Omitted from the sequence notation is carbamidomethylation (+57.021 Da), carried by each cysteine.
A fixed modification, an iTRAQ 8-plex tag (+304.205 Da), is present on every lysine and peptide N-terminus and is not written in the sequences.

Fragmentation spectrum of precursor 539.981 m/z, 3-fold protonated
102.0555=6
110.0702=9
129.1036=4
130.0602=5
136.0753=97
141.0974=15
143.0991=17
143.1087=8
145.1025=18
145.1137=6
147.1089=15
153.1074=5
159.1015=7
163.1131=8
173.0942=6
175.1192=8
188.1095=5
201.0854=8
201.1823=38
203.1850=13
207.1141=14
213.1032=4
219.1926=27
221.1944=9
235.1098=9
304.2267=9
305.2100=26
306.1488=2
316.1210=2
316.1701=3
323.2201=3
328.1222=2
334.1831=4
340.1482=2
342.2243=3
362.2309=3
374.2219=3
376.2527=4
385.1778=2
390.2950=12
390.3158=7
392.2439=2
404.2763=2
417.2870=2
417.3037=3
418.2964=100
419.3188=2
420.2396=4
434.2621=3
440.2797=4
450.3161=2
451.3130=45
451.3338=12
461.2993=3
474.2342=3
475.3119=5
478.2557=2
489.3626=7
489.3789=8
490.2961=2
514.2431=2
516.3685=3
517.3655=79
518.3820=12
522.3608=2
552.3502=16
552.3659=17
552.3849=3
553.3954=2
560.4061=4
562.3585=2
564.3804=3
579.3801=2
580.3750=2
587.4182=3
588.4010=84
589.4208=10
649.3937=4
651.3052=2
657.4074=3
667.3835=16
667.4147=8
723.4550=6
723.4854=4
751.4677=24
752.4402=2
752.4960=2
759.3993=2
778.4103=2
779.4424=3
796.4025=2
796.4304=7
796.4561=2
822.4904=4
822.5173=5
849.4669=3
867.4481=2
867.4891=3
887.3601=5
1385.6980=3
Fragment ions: y1 +K at 451.3130; y2 +T at 552.3659; y3 +D at 667.3835; y4 +E at 796.4304; y5 +A at 867.4891; b1 +L at 418.2964; b2 +V at 517.3655; b3 +A at 588.4010; b4 +Y at 751.4677; b5 +A at 822.4904; y3-H2O at 649.3937; y4-H2O at 778.4103; y5-H2O at 849.4669; a1 at 390.2950; a2 at 489.3626; a3 at 560.4061; internal AE at 201.0854; immonium E at 102.0555; immonium Y at 136.0753; cleaved tag at 305.2100
Sequence: LVAYAEDTK (99%)
Modifications: only the fixed ones; Theoretical neutral mass: 1616.9235 Da; Bond coverage: 8 of 8; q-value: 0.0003

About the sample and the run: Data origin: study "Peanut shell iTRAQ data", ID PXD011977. The sample was sourced from Arachis hypogaea. Recorded for this sample: run type: fraction series; material: shell; extract: high-pH reversed-phase peptide fraction; itraq channels: mixed treatment conditions. The proteins underwent trypsin digestion. Instrument: TripleTOF 5600.